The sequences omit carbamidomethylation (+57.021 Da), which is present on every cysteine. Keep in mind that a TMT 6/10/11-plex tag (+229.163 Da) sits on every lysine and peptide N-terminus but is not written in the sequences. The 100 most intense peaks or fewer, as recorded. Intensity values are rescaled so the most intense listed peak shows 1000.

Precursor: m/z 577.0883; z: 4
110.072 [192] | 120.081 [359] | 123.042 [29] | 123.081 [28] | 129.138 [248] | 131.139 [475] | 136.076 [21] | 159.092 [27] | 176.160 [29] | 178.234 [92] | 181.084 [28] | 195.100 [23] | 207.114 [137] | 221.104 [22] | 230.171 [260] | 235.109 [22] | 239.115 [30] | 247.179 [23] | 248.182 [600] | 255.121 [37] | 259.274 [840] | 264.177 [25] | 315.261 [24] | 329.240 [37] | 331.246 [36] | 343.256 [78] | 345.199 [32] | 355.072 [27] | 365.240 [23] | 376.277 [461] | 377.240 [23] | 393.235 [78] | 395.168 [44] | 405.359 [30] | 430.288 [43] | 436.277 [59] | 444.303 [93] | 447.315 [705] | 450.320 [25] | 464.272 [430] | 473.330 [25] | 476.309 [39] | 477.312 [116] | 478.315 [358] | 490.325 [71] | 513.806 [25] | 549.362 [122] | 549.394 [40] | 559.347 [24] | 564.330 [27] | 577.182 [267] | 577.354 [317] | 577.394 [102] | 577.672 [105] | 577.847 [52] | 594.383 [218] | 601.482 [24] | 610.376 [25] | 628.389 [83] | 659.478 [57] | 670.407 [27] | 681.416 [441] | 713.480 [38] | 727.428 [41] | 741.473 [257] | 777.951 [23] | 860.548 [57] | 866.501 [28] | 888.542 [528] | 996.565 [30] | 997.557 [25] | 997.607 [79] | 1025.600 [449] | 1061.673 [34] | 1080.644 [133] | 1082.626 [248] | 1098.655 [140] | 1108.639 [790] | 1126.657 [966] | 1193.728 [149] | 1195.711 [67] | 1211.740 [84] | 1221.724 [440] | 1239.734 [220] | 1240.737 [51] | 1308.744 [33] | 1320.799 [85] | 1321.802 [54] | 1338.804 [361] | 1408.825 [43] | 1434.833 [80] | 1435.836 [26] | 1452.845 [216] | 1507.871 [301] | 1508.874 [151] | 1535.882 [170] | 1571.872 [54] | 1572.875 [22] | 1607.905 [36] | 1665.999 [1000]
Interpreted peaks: b8 (1126.657), b8-18 (1108.639), y2 (447.315), b6 (888.542), tag reporter (131.139), y1 (376.277), b7 (1025.600), y4 (681.416), b9-18 (1221.724), b10 (1338.804), immonium F (120.081), tag ion (230.171), b5 (741.473), tag reporter (129.138), b9 (1239.734), y3 (594.383), b11 (1452.845), immonium H (110.072), b12-18 (1535.882), a8 (1098.655), int. SF-28 (207.114), b2 (444.303), b10-18 (1320.799), a9 (1211.740), b4 (628.389), b11-18 (1434.833), a7 (997.607), b1 (343.256), a6 (860.548), b10-18 iso1 (1321.802), b9 iso1 (1240.737), y2-17 (430.288), a5 (713.480), b13-17 (1607.905), int. HT (239.115), b11-18 iso1 (1435.836), b4-18 (610.376), a1 (315.261), int. SF (235.109), int. HT-18 (221.104)
Possible identities:
#1 LTPSLFHTIVNTASFAK (0.99)
Monoisotopic mass: 2304.3247 Da
Share of listed intensity explained: 57%
Bonds covered: 14 of 16
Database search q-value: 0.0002

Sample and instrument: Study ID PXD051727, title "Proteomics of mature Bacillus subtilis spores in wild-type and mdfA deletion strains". Sample organism: Bacillus subtilis PY79. For digestion, trypsin was used. MS used: Orbitrap Fusion.